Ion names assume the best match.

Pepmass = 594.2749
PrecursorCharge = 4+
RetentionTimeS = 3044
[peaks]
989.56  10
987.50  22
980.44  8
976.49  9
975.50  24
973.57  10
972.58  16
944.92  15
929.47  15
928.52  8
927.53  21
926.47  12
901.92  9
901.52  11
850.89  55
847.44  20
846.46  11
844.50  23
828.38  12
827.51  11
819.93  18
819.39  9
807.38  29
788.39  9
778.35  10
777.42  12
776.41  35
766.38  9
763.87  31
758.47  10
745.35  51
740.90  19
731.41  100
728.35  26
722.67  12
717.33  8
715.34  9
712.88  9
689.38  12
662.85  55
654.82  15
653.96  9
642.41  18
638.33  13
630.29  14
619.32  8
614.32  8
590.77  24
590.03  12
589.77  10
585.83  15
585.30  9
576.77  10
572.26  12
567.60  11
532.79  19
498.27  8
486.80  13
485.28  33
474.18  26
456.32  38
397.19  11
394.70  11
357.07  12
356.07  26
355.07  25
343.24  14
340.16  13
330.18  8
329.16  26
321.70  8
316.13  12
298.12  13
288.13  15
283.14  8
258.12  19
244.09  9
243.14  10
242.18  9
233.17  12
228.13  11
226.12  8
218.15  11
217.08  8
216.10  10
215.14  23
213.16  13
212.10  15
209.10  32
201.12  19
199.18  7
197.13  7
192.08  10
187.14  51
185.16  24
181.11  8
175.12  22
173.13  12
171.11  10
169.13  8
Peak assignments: y1+ +R = 175.12 | y6++ = 330.18 | y7+ +E = 788.39 | y7++ = 394.70 | y10++ +NYD = 590.77 | y11++ +K = 654.82 | y12++ +F = 728.35 | y13++ +A = 763.87 | y14++ +E = 828.38 | y15++ +F = 901.92 | y18+++ +TDF = 722.67 | b2+ +AH = 209.10 | y14-H2O++ = 819.39 | a2+ = 181.11 | precursor-H2O++++ = 589.77 | precursor-NH3++++ = 590.03
Best candidate: AHTDFFEAFKNYDESGSPRR
Probability: 90%
Not ruled out: none found
Elemental formula: C105H148N30O34
Precursor mass error: -2.9 ppm
Intensity explained: 15%
Bond coverage: 10 of 19
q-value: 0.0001
From protein: COP9 signalosome complex subunit 2 (COPS2, P61201)
Residues: 254-273
Order not fixed by the main ion series: A1-H2, T3-F5, N11-D13, S15-R19

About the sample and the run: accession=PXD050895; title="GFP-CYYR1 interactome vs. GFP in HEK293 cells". Sample: Homo sapiens. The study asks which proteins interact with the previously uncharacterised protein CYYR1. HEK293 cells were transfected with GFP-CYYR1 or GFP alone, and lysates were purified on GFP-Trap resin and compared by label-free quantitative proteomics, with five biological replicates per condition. Sample details: strain: HEK293; material: cell lysate; extract: GFP-Trap affinity pull-down. Proteolysis was carried out with trypsin. Spectra were recorded on Q Exactive HF-X using HCD fragmentation.